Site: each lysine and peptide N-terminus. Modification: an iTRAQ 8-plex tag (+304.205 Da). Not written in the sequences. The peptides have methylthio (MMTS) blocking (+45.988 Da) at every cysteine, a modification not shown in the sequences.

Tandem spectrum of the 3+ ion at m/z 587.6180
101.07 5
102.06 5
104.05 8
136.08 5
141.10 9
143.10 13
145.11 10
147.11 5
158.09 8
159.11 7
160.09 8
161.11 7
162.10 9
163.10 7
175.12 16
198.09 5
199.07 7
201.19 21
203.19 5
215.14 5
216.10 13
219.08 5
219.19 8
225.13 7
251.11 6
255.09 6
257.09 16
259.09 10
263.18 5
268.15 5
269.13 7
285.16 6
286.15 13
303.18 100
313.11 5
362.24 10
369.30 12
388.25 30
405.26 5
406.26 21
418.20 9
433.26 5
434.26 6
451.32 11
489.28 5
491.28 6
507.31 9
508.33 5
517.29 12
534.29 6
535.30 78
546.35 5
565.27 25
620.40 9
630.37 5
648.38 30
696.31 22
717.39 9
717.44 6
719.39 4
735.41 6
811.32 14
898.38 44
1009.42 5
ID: TELSQSDMFDQR (near certain)
PTMs: only the fixed ones; Elemental formula: C66[13C]7H117N20[15N]O27S; Calculated monoisotopic mass: 1759.8354 Da; Matched intensity: 55%; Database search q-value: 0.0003; Source protein: Eukaryotic peptide chain release factor subunit 1 (ETF1, P62495); Position in protein: 234-245; Protein's organism: Homo sapiens; Stretches of unproven order: S6-D7
Explained peaks:
101.07 5 ?
102.06 5 imm E
104.05 8 imm M
136.08 5 ?
141.10 9 ?
143.10 13 ?
145.11 10 ?
147.11 5 ?
158.09 8 y1-NH3+
159.11 7 ?
160.09 8 ?
161.11 7 ?
162.10 9 ?
163.10 7 ?
175.12 16 y1+
198.09 5 ?
199.07 7 ?
201.19 21 ?
203.19 5 ?
215.14 5 ?
216.10 13 ?
219.08 5 ?
219.19 8 ?
225.13 7 ?
251.11 6 ?
255.09 6 ?
257.09 16 ?
259.09 10 ?
263.18 5 ?
268.15 5 ?
269.13 7 ?
285.16 6 ?
286.15 13 y2-NH3+
303.18 100 y2+
313.11 5 ?
362.24 10 ?
369.30 12 ?
388.25 30 ?
405.26 5 ?
406.26 21 b1+
418.20 9 y3+
433.26 5 ?
434.26 6 ?
451.32 11 ?
489.28 5 ?
491.28 6 ?
507.31 9 a2+
508.33 5 ?
517.29 12 b2-H2O+
534.29 6 ?
535.30 78 b2+
546.35 5 ?
565.27 25 y4+
620.40 9 a3+
630.37 5 b3-H2O+
648.38 30 b3+
696.31 22 y5+
717.39 9 b4-H2O+
717.44 6 ?
719.39 4 ?
735.41 6 b4+
811.32 14 ?
898.38 44 y7+
1009.42 5 y8-NH3+

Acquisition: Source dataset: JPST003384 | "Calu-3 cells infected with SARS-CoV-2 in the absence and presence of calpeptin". The sample was obtained from Homo sapiens. Sample details: strain: Calu-3; material: cells. Proteins were subjected to digestion with trypsin. Note that the instrument was TripleTOF 5600.